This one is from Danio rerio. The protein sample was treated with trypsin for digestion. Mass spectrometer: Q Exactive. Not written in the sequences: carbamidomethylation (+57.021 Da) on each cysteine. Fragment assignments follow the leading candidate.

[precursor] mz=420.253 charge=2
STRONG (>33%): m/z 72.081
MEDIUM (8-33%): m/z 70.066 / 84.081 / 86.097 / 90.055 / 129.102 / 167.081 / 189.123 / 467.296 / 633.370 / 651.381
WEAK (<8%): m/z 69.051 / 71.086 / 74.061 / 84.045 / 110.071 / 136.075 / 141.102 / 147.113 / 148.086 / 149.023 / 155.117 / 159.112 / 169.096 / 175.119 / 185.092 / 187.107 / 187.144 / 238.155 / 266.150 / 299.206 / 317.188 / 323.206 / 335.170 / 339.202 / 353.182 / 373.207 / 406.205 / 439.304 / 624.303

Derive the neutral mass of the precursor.
The expression (m/z − 1.00728) × 2 evaluates to 838.491 Da.

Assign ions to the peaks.
imm. P at 70.066, imm. V at 72.081, imm. K-NH3 at 84.081, y1 at 90.055, internal AP-CO at 141.102, internal SV-CO at 159.112, internal PS-H2O at 167.081, internal AP at 169.096, internal PS at 185.092, internal SV at 187.107, y2 at 189.123, internal PAP at 266.150, b3 at 299.206, b7-H2O(2+) at 317.188, internal VAPA at 339.202, internal PAPS at 353.182, y4 at 373.207, a5 at 439.304, b5 at 467.296, b7-H2O at 633.370, b7 at 651.381

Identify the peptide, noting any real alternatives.
KVAPAPSVA [95%]

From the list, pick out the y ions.
y1, y2 and y4.

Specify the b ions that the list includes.
b3, b5 and b7.

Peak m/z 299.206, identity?
For m/z 299.206, the assignment is b3: the first 3 residues (KVA), charge 1+.

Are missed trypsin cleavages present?
Missed after K1; count 1.